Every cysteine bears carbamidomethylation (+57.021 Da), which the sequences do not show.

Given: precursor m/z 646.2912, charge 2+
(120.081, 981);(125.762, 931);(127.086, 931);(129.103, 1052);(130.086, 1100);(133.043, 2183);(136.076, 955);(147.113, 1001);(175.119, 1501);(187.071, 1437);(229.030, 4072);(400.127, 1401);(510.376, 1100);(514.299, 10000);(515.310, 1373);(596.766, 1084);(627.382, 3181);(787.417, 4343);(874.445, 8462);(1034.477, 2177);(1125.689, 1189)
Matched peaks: 175.119 [y1 +R], 514.299 [y4 +PLE], 627.382 [y5 +L], 787.417 [y6 +C], 874.445 [y7 +S], 1034.477 [y8 +C], 187.071 [b2 +EG], 400.127 [b4-H2O], 133.043 [Imm-C(cam)]
Hits: {"EGACSCLPLER": 0.99}
Elemental formula: C51H86N16O19S2
Precursor mass error: -1.4 ppm
Share of listed intensity explained: 69%
Cleavages seen: 7 of 10
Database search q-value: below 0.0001
Species: Homo sapiens

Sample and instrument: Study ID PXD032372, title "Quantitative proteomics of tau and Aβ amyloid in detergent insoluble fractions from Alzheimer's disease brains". Source species: Homo sapiens. Recorded for this sample: material: frontal cortex; clinical group: Alzheimer's disease. Protein cleavage by trypsin. The spectra come from Orbitrap Eclipse, and fragmentation was by HCD.